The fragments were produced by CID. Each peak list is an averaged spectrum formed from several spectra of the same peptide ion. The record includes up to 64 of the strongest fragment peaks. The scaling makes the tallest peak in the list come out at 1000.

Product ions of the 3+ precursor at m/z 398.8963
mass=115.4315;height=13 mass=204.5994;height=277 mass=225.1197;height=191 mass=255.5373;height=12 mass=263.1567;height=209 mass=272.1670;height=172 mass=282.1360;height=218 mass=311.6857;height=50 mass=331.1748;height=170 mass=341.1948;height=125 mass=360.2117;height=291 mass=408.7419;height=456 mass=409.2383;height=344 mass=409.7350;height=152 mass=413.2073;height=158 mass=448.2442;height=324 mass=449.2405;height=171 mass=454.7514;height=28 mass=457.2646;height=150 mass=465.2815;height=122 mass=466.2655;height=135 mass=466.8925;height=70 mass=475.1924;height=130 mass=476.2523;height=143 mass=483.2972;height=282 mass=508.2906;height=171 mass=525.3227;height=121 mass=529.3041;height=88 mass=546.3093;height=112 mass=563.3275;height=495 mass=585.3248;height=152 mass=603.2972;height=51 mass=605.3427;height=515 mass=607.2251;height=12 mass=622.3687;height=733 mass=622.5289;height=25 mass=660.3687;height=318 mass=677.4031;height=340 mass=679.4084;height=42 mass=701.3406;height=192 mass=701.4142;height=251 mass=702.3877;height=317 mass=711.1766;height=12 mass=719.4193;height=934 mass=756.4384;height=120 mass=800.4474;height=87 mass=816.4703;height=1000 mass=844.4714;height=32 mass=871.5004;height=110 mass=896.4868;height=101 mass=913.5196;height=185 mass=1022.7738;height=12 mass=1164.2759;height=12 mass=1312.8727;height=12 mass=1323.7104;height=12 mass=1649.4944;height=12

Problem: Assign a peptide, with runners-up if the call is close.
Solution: PSPPPPPPRPR - 99%

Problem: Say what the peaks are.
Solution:
m/z 272.1670: y2 +PR
m/z 525.3227: y4 +PR
m/z 263.1567: y4++
m/z 622.3687: y5 +P
m/z 311.6857: y5++
m/z 719.4193: y6 +P
m/z 360.2117: y6++
m/z 816.4703: y7 +P
m/z 408.7419: y7++
m/z 913.5196: y8 +P
m/z 457.2646: y8++
m/z 282.1360: b3 +PSP
m/z 476.2523: b5 +PP
m/z 508.2906: y4-NH3
m/z 605.3427: y5-NH3
m/z 702.3877: y6-NH3
m/z 896.4868: y8-NH3
m/z 448.2442: a5
m/z 409.2383: y7++ iso1
m/z 409.7350: y7++ iso2
m/z 449.2405: a5 iso1

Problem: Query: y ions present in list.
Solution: y2, y4, y5, y6, y7 and y8.